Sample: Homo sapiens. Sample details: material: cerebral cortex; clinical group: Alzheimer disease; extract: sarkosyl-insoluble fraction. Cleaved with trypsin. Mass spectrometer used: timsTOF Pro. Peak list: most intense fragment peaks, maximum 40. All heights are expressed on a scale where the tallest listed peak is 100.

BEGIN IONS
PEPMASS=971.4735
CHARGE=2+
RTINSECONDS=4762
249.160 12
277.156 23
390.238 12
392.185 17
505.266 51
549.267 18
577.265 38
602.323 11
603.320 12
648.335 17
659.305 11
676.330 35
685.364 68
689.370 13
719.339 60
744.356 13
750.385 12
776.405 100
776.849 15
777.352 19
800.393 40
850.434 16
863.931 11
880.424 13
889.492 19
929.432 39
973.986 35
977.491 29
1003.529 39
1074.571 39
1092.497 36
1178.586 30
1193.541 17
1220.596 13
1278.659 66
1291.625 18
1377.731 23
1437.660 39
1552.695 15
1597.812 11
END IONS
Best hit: IYIDPFTYEDPNEAVR (99%)
Modified residues: none
Matched intensity: 44%
Bonds covered: 9 of 15
Order not fixed by the main ion series: I1-Y2, P11-R16
Peak identities: {"249.160": "a2", "277.156": "b2", "390.238": "b3", "392.185": "internal YID", "505.266": "b4", "602.323": "b5", "685.364": "y6", "719.339": "y12++", "776.849": "y13++", "777.352": "y13++ isotope", "800.393": "y7", "850.434": "b7", "929.432": "y8", "1092.497": "y9", "1193.541": "y10", "1437.660": "y12", "1552.695": "y13"}